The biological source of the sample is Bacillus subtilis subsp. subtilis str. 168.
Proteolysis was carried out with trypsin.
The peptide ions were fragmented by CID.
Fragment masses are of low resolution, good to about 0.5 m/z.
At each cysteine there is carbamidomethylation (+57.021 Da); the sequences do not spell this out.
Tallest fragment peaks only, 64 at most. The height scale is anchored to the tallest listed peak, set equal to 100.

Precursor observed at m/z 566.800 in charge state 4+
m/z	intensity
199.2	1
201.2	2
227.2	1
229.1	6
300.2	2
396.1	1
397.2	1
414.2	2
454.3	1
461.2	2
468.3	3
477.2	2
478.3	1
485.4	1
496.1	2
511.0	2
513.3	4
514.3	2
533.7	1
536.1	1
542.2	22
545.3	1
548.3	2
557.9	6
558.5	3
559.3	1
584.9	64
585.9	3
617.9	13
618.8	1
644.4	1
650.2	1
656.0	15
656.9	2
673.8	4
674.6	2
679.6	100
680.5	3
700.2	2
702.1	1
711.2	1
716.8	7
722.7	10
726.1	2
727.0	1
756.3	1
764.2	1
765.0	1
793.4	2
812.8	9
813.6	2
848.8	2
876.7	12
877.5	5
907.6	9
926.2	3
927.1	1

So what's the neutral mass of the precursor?
2263.171 Da. Working: subtract the proton mass 1.00728 from the m/z, then multiply by 4.

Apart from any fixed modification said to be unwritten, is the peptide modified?
The answer is no.

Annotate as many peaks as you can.
700.2 [y12++]; 812.8 [y14++ +PQ]; 876.7 [y16++ +GA]; 584.9 [y16+++]; 926.2 [y17++ +V]; 617.9 [y17+++]; 656.0 [y18+++ +N]; 722.7 [y20+++ +EA]; 229.1 [b2+ +VE]; 414.2 [b4+ +AN]; 513.3 [b5+ +V]; 793.4 [b15++]; 542.2 [y14+++ or a6+]; 679.6 [y6+ or y19+++]; 514.3 [b5+ iso1]

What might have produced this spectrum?
VEANVGAPQVAYRETFRTGAK - confident, 99%

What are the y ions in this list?
y12, y14, y16, y17, y18 and y20.

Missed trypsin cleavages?
2, on the C-terminal side of R13 and R17.

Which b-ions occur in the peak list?
b2, b4, b5 and b15.